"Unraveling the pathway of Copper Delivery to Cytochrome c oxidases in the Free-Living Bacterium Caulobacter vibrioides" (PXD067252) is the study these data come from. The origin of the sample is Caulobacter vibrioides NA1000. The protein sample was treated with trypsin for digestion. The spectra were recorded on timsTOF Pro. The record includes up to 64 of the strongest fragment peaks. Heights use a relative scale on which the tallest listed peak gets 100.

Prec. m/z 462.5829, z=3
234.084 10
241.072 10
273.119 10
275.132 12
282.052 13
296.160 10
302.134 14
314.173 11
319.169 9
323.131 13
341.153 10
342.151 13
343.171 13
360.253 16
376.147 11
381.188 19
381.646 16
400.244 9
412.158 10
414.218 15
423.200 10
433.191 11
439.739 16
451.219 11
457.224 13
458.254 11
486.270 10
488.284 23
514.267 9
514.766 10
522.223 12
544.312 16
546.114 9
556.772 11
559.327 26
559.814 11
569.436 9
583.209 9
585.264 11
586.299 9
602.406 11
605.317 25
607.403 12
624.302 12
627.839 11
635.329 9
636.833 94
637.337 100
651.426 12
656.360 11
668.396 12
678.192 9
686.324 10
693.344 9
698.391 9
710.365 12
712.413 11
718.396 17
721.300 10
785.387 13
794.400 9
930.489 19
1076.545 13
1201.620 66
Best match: LADRIEEAELAR 99%
PTMs: none | Formula: C58H100N18O21 | Monoisotopic mass: 1384.7310 Da | Precursor error: -3.0 ppm | Cleavages seen: 6 of 11 | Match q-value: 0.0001 | Source protein: Zinc protease (CCNA_03509, A0A0H3CBS2) | Species: Caulobacter vibrioides | Neutral mass: 1384.727 Da
Ions assigned:
234.084 10 unassigned
241.072 10 unassigned
273.119 10 unassigned
275.132 12 unassigned
282.052 13 unassigned
296.160 10 int. AEL-H2O
302.134 14 unassigned
314.173 11 int. AEL
319.169 9 unassigned
323.131 13 unassigned
341.153 10 unassigned
342.151 13 unassigned
343.171 13 int. ADR
360.253 16 unassigned
376.147 11 unassigned
381.188 19 unassigned
381.646 16 unassigned
400.244 9 unassigned
412.158 10 unassigned
414.218 15 b7++
423.200 10 unassigned
433.191 11 unassigned
439.739 16 unassigned
451.219 11 unassigned
457.224 13 unassigned
458.254 11 unassigned
486.270 10 unassigned
488.284 23 y4
514.267 9 int. DRIE
514.766 10 unassigned
522.223 12 unassigned
544.312 16 unassigned
546.114 9 unassigned
556.772 11 unassigned
559.327 26 y5
559.814 11 unassigned
569.436 9 unassigned
583.209 9 unassigned
585.264 11 unassigned
586.299 9 unassigned
602.406 11 unassigned
605.317 25 unassigned
607.403 12 unassigned
624.302 12 unassigned
627.839 11 unassigned
635.329 9 unassigned
636.833 94 y11++
637.337 100 y11++ isotope
651.426 12 unassigned
656.360 11 unassigned
668.396 12 unassigned
678.192 9 unassigned
686.324 10 unassigned
693.344 9 unassigned
698.391 9 b6
710.365 12 unassigned
712.413 11 unassigned
718.396 17 unassigned
721.300 10 unassigned
785.387 13 unassigned
794.400 9 unassigned
930.489 19 y8
1076.545 13 unassigned
1201.620 66 y10